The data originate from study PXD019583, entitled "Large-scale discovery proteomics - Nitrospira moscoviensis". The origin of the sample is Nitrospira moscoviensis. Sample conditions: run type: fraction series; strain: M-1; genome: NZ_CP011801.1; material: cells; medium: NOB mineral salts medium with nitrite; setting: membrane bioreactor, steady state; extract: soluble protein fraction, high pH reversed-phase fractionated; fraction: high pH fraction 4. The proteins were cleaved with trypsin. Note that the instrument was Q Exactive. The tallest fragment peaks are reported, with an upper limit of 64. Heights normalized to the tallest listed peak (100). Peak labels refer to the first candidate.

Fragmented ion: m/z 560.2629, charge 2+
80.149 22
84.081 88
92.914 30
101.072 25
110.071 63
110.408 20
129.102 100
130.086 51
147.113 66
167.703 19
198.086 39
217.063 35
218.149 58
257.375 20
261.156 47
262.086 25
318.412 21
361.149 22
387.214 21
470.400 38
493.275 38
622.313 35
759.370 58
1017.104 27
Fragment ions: 147.113 -> y1 +K; 218.149 -> y2 +A; 493.275 -> y4 +FQ; 622.313 -> y5 +E; 759.370 -> y6 +H; 262.086 -> b2 +M(ox)N; 361.149 -> b3 +V; 129.102 -> y1-H2O; 130.086 -> y1-NH3; 198.086 -> b2-CH4SO; 84.081 -> imm. K-NH3; 101.072 -> imm. Q; 110.071 -> imm. H
Proposed peptides:
#1 M(ox)NVHEFQAK, high
Theoretical neutral mass: 1118.5179 Da
Precursor mass error: -5.9 ppm
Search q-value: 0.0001
Source protein: Succinate--CoA ligase [ADP-forming] subunit beta (sucC, A0A0K2G945)
Species: Nitrospira moscoviensis
Neutral mass: 1118.511 Da
Stretches of unproven order: M1-N2, F6-Q7